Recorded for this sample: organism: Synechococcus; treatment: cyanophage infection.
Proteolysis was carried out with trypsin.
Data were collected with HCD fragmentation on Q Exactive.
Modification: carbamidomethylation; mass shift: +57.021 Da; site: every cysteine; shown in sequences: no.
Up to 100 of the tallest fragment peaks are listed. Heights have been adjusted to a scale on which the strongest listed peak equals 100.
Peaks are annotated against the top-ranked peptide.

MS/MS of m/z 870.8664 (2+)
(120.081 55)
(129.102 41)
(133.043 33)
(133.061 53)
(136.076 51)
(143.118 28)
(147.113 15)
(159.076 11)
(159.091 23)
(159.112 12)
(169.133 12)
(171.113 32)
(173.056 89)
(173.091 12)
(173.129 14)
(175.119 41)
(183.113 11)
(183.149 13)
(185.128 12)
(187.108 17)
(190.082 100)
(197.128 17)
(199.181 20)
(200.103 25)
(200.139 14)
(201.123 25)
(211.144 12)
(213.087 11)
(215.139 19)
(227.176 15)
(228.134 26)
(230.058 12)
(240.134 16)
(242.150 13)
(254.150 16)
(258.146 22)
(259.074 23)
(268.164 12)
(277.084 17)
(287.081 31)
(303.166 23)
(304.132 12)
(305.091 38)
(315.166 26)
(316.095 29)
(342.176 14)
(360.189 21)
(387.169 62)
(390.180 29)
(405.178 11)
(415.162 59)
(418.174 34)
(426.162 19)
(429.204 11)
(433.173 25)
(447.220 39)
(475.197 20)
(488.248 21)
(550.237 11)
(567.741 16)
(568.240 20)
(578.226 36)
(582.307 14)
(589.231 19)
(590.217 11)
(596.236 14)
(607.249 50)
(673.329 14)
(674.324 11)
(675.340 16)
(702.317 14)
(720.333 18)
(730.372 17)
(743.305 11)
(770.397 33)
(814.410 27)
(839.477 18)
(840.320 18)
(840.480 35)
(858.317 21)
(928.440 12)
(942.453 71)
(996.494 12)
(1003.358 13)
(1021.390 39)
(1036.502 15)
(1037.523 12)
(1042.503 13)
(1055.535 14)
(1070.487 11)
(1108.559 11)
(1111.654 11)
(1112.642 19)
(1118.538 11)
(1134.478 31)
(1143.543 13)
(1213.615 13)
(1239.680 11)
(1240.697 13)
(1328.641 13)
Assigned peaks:
133.061,y1
190.082,y2
303.166,y3
360.189,y4
447.220,y5
607.249,y6
720.333,y7
277.084,b2
433.173,b4
596.236,b5
743.305,b6
1021.390,b8
1134.478,b9
173.056,y2-NH3
342.176,y4-H2O
429.204,y5-H2O
589.231,y6-H2O
590.217,y6-NH3
702.317,y7-H2O
213.087,b2-CH4SO
259.074,b2-H2O
316.095,b3-H2O
415.162,b4-H2O
578.226,b5-H2O
840.320,b7-H2O
1070.487,b9-CH4SO
405.178,a4
568.240,a5
228.134,GLG internal
240.134,SGL-H2O internal
258.146,SGL internal
287.081,CSG-H2O internal
304.132,M[Oxidation]GV internal
305.091,CSG internal
315.166,SGLG internal
418.174,ICSG internal
426.162,YFD internal
120.081,Imm-F
133.043,Imm-C(cam)
136.076,Imm-Y
Sequence: EM[Oxidation]GVYFDYICSGLGN (prob. 0.99)
PTMs: oxidation on M2 | Chemical formula: C76H109N17O26S2 | Precursor mass error: +0.7 ppm | Cleavages seen: 11 of 14 | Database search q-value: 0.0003 | Neutral mass: 1739.718 Da | Residues the ladder does not order: E1-M2, G3-V4, D7-Y8